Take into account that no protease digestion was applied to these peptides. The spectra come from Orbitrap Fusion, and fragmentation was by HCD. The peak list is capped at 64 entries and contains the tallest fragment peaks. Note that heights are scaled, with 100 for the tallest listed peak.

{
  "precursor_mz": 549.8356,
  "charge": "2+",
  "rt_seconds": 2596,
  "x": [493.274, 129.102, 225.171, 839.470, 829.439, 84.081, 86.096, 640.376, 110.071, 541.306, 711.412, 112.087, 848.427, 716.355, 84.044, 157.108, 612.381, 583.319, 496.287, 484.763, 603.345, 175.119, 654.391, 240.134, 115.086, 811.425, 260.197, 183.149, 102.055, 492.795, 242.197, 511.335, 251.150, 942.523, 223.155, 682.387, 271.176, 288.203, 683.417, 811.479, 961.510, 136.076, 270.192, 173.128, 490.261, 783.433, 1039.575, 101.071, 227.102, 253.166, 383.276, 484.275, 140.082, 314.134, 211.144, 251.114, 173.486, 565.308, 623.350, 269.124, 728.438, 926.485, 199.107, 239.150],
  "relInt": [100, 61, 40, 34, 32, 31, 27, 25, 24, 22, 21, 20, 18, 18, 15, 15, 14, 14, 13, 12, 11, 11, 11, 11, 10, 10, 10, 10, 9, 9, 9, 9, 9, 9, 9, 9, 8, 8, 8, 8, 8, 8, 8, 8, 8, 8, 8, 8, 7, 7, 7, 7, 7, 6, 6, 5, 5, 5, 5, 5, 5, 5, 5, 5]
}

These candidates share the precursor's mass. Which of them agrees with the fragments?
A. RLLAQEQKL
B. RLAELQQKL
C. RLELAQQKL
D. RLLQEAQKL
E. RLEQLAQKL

(D)

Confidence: very high
What each peak is:
* 260.20 = y2
* 270.19 = b2
* 383.28 = b3
* 511.34 = b4
* 640.38 = b5
* 711.41 = b6
* 839.47 = b7
* 253.17 = b2-17
* 623.35 = b5-17
* 242.20 = a2
* 612.38 = a5
* 683.42 = a6
* 811.48 = a7
* 84.04 = E-18 immonium
* 84.08 = K-17 immonium
* 86.10 = L/I immonium
* 101.07 = Q immonium
* 102.06 = E immonium
* 112.09 = R-17 immonium
Apparently also in the isolation window: RLPESVERL (2+), giving y2 288.20, b4 496.29, b5 583.32, y5 603.35, b6 682.39, b7 811.43, y7 829.44, y8 942.52